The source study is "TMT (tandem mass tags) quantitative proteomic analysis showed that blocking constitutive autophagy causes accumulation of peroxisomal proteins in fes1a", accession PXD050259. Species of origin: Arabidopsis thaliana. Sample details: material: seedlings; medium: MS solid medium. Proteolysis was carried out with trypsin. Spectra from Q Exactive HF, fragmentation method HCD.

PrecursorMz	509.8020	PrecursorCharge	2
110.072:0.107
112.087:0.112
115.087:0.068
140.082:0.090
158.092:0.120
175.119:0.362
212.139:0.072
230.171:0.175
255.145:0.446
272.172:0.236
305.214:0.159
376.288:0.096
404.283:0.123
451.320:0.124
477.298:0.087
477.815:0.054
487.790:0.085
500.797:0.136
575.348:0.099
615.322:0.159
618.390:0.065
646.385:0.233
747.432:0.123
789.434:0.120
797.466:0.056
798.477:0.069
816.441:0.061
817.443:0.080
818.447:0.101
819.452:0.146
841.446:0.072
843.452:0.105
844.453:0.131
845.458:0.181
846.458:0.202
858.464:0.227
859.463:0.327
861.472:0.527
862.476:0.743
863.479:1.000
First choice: (tmtpro)-VGGGATPR
Posterior probability: 99%
Mods: a TMTpro tag on the N-terminus
Formula: C37[13C]7H76N12[15N]2O13
Theoretical neutral mass: 1017.5892 Da
Precursor error: +0.3 ppm
Bonds covered: 5 of 7
Residues the ladder does not order: none
Marked peaks: 175.12 is y1, 272.17 is y2, 615.32 is y7, 404.28 is b1, 575.35 is b4, 646.39 is b5, 747.43 is b6, 158.09 is y1-NH3, 255.15 is y2-NH3, 376.29 is a1, 618.39 is a5, 500.80 is parent-H2O²⁺, 112.09 is R-NH3 immonium, 305.21 is whole tag